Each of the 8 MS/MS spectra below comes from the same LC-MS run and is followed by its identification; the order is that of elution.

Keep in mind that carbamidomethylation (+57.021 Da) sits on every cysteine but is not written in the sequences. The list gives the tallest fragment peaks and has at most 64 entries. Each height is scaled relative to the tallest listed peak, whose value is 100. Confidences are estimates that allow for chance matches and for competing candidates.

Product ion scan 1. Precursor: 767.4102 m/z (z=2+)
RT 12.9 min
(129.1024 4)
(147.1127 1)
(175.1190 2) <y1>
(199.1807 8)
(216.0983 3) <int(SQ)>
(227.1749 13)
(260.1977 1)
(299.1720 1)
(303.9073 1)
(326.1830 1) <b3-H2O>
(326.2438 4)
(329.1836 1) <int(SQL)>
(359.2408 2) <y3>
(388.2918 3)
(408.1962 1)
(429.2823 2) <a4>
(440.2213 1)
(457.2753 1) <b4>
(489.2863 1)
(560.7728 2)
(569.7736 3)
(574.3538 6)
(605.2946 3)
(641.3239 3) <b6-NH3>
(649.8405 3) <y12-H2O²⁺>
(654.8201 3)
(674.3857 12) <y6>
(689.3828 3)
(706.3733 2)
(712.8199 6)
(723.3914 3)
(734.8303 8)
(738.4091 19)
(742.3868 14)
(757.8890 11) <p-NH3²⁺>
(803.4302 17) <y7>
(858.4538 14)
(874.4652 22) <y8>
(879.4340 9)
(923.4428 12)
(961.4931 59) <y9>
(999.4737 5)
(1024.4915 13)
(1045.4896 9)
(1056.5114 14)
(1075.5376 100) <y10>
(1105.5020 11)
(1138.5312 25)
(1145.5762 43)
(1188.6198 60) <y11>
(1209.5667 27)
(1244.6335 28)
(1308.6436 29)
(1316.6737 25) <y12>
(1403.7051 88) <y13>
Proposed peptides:
  KSQLNSAESVELAR selected as M+2, 99%
Mods: none
Theoretical neutral mass: 1530.8002 Da

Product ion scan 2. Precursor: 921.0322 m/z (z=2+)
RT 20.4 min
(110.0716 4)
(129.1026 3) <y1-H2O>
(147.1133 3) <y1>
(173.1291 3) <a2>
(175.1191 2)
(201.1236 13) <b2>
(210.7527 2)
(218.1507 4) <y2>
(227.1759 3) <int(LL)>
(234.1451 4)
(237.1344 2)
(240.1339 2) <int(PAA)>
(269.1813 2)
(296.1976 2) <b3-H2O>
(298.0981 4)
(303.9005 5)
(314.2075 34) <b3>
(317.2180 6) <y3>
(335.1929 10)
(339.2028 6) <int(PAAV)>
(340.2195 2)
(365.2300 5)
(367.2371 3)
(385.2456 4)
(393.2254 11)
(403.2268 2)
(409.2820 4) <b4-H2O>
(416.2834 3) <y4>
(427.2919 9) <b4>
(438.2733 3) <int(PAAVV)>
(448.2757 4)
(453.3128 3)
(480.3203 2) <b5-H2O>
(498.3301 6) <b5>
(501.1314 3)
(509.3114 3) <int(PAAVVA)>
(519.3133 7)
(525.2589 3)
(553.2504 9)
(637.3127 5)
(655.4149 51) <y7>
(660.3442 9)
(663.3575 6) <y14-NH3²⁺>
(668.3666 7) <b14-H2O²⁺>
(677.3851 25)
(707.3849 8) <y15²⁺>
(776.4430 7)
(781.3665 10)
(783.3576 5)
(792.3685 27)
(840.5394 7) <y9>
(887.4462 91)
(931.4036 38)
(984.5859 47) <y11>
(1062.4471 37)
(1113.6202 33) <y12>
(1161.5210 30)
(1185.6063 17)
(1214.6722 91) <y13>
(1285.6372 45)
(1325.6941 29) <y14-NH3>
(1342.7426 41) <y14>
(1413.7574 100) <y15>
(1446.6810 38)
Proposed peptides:
  SLLLAQTEGSGKPAAVVAK selected as M+1, 99%
Mods: none
Theoretical neutral mass: 1839.0466 Da

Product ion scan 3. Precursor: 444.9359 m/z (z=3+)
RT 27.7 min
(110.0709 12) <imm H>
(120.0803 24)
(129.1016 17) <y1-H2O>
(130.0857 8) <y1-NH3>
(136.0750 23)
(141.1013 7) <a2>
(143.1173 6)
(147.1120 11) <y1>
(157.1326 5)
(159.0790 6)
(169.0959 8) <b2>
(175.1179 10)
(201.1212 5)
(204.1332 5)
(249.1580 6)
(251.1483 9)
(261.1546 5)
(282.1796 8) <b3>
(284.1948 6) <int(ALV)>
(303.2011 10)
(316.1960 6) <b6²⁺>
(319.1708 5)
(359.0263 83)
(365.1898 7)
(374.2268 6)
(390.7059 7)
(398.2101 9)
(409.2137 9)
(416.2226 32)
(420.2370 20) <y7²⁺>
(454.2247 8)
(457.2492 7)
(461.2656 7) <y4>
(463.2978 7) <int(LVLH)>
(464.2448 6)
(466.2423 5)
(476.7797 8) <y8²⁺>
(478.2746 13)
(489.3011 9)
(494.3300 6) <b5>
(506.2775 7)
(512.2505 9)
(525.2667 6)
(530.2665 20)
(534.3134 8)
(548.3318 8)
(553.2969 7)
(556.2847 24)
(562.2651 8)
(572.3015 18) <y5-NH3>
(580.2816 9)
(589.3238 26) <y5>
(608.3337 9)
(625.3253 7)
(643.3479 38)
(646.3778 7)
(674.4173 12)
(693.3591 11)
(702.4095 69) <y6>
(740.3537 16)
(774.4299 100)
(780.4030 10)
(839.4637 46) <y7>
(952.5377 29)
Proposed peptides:
  PALVLHLQNSLK, 99%
Mods: none
Theoretical neutral mass: 1331.7925 Da
Cleavage: one end was not made by the enzyme

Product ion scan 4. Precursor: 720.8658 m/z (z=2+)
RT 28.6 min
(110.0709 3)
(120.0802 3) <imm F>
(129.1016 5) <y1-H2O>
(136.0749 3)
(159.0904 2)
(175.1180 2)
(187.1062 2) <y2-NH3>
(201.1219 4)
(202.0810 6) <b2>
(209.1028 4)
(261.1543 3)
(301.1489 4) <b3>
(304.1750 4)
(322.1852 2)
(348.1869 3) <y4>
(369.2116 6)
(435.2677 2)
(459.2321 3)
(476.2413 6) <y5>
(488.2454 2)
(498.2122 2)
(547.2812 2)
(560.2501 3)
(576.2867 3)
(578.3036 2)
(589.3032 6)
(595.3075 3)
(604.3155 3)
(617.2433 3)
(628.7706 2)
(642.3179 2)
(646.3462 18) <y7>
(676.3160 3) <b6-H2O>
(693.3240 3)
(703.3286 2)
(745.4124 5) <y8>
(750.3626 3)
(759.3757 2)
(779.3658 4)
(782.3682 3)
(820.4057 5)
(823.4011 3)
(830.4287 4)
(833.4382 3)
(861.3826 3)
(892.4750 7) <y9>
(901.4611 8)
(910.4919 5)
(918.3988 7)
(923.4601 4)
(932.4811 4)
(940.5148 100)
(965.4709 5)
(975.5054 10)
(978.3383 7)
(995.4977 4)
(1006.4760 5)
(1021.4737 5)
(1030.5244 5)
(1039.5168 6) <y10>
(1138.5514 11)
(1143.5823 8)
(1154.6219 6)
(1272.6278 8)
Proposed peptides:
  SNVVM[Oxidation]FVGLQGSGK selected as M+2, 99%
Mods: oxidation on M5
Theoretical neutral mass: 1437.7286 Da

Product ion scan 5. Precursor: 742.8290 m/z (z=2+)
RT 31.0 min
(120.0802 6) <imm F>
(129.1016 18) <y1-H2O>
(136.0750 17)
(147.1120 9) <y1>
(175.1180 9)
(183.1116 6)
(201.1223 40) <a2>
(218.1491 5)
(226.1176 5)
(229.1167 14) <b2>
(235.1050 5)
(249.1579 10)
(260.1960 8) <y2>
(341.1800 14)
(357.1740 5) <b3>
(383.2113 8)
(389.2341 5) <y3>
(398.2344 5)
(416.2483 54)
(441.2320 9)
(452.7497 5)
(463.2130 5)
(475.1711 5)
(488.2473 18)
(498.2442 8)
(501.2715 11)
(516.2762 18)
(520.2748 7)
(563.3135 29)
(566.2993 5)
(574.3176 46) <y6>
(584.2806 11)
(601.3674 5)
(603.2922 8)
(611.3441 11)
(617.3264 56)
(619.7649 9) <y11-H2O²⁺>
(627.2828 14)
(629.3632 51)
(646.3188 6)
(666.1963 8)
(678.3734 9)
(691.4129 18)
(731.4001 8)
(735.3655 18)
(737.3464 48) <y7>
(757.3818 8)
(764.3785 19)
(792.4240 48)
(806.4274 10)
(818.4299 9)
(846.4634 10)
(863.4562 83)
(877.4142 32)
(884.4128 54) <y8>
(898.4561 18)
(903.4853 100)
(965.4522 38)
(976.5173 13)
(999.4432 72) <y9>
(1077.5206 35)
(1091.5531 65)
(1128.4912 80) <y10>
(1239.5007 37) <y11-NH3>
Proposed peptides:
  DLQEDFM[Dioxidation]GGAELK, 90%
Mods: dioxidation on M7
Theoretical neutral mass: 1483.6501 Da

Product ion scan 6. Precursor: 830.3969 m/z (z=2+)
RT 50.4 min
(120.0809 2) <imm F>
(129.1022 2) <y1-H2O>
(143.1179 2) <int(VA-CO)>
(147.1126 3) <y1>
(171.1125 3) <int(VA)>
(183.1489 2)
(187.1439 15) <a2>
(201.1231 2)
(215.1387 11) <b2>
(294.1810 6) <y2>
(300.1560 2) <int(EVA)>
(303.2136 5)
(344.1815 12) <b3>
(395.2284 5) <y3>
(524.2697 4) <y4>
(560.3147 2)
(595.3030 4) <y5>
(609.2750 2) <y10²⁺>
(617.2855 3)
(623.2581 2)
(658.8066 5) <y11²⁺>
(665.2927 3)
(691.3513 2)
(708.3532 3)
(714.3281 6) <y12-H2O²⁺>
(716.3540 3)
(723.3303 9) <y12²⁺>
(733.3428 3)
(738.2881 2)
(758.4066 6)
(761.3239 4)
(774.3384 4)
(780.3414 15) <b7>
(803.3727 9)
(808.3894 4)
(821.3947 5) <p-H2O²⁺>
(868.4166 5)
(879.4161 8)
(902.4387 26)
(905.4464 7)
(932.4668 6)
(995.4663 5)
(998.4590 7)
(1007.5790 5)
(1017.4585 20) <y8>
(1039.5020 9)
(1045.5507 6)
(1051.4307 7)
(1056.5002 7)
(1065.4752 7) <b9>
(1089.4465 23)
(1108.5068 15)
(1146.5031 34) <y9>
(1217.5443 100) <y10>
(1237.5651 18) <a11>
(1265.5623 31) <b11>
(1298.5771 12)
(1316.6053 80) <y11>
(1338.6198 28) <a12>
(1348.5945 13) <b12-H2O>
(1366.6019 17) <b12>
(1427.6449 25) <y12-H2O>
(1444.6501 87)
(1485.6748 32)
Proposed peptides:
  TLEVAEDVWAETFK with a sodium ion in place of a proton (+21.982 Da); the site is not settled, 90%

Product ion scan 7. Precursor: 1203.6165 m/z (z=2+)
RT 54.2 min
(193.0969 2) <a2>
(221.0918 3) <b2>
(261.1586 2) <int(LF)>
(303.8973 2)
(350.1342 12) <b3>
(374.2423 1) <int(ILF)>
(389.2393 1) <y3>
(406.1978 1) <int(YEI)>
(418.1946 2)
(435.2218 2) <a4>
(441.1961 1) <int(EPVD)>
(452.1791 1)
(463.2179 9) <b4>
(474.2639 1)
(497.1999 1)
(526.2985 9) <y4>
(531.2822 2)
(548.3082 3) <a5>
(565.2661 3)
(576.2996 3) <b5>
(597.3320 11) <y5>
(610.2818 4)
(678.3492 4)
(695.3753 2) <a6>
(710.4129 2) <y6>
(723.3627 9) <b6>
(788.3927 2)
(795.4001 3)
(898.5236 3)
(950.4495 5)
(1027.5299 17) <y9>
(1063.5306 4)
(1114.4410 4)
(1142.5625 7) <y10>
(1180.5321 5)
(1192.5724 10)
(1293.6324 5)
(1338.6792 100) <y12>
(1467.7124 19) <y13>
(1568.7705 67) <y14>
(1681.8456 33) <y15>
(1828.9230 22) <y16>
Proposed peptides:
  GYEILFLTEPVDESTIAHLEK selected as M+2, 99%
Mods: none
Theoretical neutral mass: 2403.2210 Da

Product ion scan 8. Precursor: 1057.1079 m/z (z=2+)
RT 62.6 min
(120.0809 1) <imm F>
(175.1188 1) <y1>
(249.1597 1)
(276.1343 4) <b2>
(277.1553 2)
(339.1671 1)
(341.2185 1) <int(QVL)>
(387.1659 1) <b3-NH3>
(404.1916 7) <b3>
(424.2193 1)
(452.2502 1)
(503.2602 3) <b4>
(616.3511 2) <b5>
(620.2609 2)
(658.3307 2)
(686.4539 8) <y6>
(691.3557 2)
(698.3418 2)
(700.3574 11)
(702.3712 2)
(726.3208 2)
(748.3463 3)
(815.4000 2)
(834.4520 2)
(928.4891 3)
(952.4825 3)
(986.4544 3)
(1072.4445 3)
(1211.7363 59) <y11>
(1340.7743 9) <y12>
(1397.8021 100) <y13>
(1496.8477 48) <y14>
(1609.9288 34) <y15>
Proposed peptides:
  FQQVLVGEPTVLDTIAILR selected as M+1, 99%
Mods: none
Theoretical neutral mass: 2111.1990 Da

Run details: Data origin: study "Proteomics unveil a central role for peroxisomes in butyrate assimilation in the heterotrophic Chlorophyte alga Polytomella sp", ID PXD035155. The specimen is from Polytomella sp. SAG 198.80. Sample conditions: strain: SAG 198.80; material: cells; medium: HAP medium with acetate (1 gC/L); time: exponential growth phase. Protease used: trypsin. Spectrometer: Q Exactive HF.